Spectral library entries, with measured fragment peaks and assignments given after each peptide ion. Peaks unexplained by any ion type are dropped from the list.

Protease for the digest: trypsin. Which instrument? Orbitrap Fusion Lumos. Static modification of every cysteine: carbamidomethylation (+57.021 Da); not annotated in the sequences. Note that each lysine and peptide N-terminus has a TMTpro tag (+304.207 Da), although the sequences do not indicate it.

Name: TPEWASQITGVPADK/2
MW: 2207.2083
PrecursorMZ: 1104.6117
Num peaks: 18
305.214 11 tag ion
406.262 51 b1
451.321 21 y1
566.346 8 y2
604.360 8 a3
632.352 13 b3
734.435 100 y4
818.434 10 b4
889.475 15 b5
890.532 8 y6
976.500 7 b6
991.573 14 y7
1095.586 6 p-H2O 2+
1217.652 8 b8
1319.743 9 y10
1375.714 12 b10
1474.792 21 b11
1802.953 6 y14
Confidence: 0.99

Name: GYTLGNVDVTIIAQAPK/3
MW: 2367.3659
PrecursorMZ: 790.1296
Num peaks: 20
136.075 14 imm Y
305.213 9 tag ion
386.166 5 int GNVD
451.320 56 y1
525.299 7 b2
548.372 100 y2
619.409 25 y3
626.347 18 b3
730.441 8 y4-NH3
739.429 25 b4
747.470 8 y4
796.451 16 b5
818.503 16 y5
910.495 26 b6
931.591 8 y6
1009.562 17 b7
1124.585 19 b8
1223.656 7 b9
1306.700 13 b10-H2O
1324.707 6 b10
Confidence: 0.99

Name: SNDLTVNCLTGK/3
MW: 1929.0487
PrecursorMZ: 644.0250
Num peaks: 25
201.123 5 int TV
214.119 6 int VN
275.080 12 int NC
305.216 7 tag ion
388.166 4 int NCL
392.247 6 b1
451.321 28 y1
506.290 7 b2
508.342 84 y2
591.378 3 y3-H2O
609.390 100 y3
621.317 80 b3
704.465 4 y4-H2O
706.406 4 a4
722.473 25 y4
734.401 44 b4
807.453 5 a5
817.438 56 b5-H2O
835.448 56 b5
882.508 9 y5
916.507 11 b6-H2O
934.515 23 b6
979.522 3 y6-NH3
996.552 8 y6
1048.558 12 b7
Confidence: 0.99

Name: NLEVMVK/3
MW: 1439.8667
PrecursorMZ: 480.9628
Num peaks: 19
203.121 10 int VM-CO
231.115 4 int VM
275.698 2 y2 2+
305.214 4 tag ion
391.263 2 a1
419.257 31 b1
451.320 76 y1
504.347 8 a2
532.341 38 b2
550.388 48 y2
633.388 10 a3
644.358 1 b3-NH3
661.384 100 b3
681.429 20 y3
732.456 7 a4
760.452 43 b4
780.498 4 y4
863.496 2 a5
891.491 8 b5
Confidence: 0.99

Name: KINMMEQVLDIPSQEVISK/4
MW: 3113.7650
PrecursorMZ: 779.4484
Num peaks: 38
185.091 2 int PS
201.122 2 int IS
216.097 1 int SQ
229.118 2 int LD
240.097 1 int EQ-H2O
258.107 4 int EQ
295.139 6 int PSQ-H2O
305.214 2 tag ion
313.150 9 int PSQ
328.185 1 int VLD
339.165 1 int EQV-H2O
345.139 3 int SQE
357.176 2 int EQV
369.263 1 b1 2+
425.802 2 b2 2+
442.192 22 int PSQE
451.319 21 y1
482.824 6 b3 2+
538.351 52 y2
541.259 7 int PSQEV
548.344 12 b4 2+
596.347 3 y8 2+
613.864 12 b5 2+
651.435 37 y3
678.385 19 b6 2+
742.415 49 b7 2+
750.503 12 y4
791.949 31 b8 2+
848.491 10 b9 2+
850.600 1 b2
879.545 5 y5
896.997 1 b10-H2O 2+
897.491 4 b10-NH3 2+
906.004 100 b10 2+
962.545 11 b11 2+
1094.634 1 y7
1191.687 4 y8
1355.760 2 b6
Confidence: 0.99